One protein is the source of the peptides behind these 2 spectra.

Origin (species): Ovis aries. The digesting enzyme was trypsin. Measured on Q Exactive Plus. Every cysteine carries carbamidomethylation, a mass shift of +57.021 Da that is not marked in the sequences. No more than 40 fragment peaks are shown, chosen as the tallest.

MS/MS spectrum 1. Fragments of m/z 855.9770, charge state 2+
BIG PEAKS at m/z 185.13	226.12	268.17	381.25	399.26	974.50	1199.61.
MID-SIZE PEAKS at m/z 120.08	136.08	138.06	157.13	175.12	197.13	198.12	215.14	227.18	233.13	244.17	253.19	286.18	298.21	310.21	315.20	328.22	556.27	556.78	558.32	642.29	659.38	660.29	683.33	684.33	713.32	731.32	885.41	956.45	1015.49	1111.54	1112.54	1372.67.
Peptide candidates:
- LALTLPQPSMTSGVAPK, probability 0.99
Ion assignments: 157.13 is a2 | 185.13 is b2 | 197.13 is internal LT-H2O | 198.12 is internal PQ-CO | 215.14 is internal LT | 226.12 is internal PQ | 244.17 is y2 | 268.17 is internal VAP | 286.18 is internal ALT | 298.21 is b3 | 310.21 is internal LTL-H2O | 315.20 is y3 | 328.22 is internal LTL | 381.25 is b4-H2O | 399.26 is b4 | 558.32 is y6 | 642.29 is internal PQPSMT | 659.38 is y7 | 974.50 is y10 | 1199.61 is y12

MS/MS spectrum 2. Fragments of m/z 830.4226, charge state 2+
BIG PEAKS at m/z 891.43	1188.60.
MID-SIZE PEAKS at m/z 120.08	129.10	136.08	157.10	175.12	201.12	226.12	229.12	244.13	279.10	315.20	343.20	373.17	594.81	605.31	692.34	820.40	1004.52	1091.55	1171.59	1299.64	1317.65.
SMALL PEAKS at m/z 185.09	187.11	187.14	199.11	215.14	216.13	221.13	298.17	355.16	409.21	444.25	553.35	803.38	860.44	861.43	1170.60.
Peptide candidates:
- VSGVEPSLAQSPMTTR, probability 0.99
Ion assignments: 129.10 is internal GV-CO | 157.10 is internal GV | 175.12 is y1 | 185.09 is internal PS | 187.11 is b2 | 201.12 is internal SL | 216.13 is a3 | 226.12 is b3-H2O | 229.12 is internal VE | 244.13 is b3 | 298.17 is internal PSL | 315.20 is a4 | 343.20 is b4 | 373.17 is internal SGVE | 594.81 is y11 2+ | 605.31 is y5 | 692.34 is y6 | 803.38 is y7-NH3 | 820.40 is y7 | 891.43 is y8 | 1004.52 is y9 | 1091.55 is y10 | 1170.60 is y11-H2O | 1171.59 is y11-NH3 | 1188.60 is y11 | 1299.64 is y12-H2O | 1317.65 is y12

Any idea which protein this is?
Uncharacterized protein (IQCN, A0AC11ESG5).